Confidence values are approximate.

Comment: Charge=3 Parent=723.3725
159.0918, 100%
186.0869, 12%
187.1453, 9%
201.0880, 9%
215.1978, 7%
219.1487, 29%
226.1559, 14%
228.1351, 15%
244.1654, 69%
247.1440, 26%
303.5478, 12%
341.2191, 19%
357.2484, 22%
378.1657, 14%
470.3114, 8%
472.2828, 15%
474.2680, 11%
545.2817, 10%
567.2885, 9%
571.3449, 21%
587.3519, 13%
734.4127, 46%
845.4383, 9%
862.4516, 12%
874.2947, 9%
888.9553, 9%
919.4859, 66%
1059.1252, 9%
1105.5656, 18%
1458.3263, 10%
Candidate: FVVQLFAEEWGQYVDLPK
Confidence: confident
Mods: none
Molecular formula: C105H150N22O28
Precursor error: -1.5 ppm
Explained intensity: 85%
Bonds covered: 11 of 17
Protein match: Isochorismatase domain-containing protein 1 (ISOC1, A6QLY4)
Location: 68-85
Protein's organism: Bos taurus
Order not shown by the fragments: F1-V2, V3-Q4, A7-E9, Q12-Y13, P17-K18
Peak labels: {"Imm-W": 159.09, "y2": 244.17, "y8": 919.49, "b6": 734.41, "a2": 219.15, "b2": 247.14, "y3": 357.25, "y5": 571.34, "internal VQL": 341.22, "y9": 1105.57, "y4": 472.28, "internal VQ": 228.14, "y2-H2O": 226.16, "internal YVD": 378.17, "b5": 587.35, "y7": 862.45, "internal GQ": 186.09, "b4": 474.27, "y7-NH3": 845.44, "internal AE": 201.09}

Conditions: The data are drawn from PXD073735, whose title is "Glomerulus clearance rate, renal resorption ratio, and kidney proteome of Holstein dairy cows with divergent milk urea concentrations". The sample material stems from Bos taurus. The sample: strain: German Holstein; material: kidney cortex and medulla; medium: total mixed ration, 15% crude protein. Digestion was done with trypsin. Mass spectrometer: Q Exactive HF.